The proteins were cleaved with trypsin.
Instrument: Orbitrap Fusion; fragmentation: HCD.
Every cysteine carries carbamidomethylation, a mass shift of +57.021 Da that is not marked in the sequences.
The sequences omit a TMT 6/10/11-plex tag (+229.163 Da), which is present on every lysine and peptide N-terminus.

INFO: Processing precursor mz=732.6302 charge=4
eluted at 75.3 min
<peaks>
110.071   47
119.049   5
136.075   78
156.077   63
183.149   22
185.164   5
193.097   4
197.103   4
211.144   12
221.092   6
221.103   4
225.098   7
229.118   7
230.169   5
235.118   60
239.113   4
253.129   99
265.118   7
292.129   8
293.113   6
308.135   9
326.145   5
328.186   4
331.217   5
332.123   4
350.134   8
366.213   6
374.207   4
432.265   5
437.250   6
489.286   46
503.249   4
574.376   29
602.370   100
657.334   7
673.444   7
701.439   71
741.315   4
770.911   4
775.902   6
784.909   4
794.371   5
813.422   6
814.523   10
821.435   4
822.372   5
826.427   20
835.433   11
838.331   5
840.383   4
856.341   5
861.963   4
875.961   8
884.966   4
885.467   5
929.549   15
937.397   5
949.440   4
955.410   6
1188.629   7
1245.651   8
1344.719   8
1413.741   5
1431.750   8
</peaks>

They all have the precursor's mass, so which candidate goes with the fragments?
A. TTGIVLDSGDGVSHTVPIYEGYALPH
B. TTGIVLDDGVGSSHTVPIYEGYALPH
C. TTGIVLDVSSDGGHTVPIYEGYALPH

A, peptide TTGIVLDSGDGVSHTVPIYEGYALPH. Series b and y, matched ions: 20 for A, 18 for B and 17 for C.

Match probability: 0.99
Interpreted peaks:
110.071  immonium H
136.075  immonium Y
156.077  y1
183.149  int PI-CO
193.097  int GY-CO
197.103  int SH-CO
211.144  int PI
221.092  int GY
221.103  int HT-H2O
225.098  int SH
229.118  int LD
230.169  whole tag
235.118  y2-H2O
239.113  int HT
253.129  y2
265.118  int YE-CO
292.129  int GYA
293.113  int YE
308.135  int SHT-H2O
326.145  int SHT
328.186  int VLD
331.217  b1
332.123  int YEG-H2O
350.134  int YEG
366.213  y3
374.207  int PIY
432.265  b2
437.250  y4
489.286  b3
503.249  int PIYE
574.376  a4
602.370  b4
657.334  y6
673.444  a5
701.439  b5
775.902  b14-H2O++
784.909  b14++
814.523  b6
826.427  b15-H2O++
835.433  b15++
875.961  b16-H2O++
884.966  b16++
885.467  b16++ isotope
929.549  b7
949.440  y8
1188.629  b10
1245.651  b11
1344.719  b12
1413.741  b13-H2O
1431.750  b13